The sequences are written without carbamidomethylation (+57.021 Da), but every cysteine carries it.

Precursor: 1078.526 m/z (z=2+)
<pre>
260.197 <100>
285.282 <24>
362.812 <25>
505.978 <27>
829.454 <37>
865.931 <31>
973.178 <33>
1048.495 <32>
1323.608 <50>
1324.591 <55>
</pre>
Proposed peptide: SNNDRVDVFFELGCGSVLK
P(correct): 0.60
Labelled peaks: y2 (260.197) | b11 (1323.608)

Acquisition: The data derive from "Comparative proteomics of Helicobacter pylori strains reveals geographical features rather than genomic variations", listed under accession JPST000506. Sample conditions: organism: Helicobacter pylori. Protease for the digest: trypsin.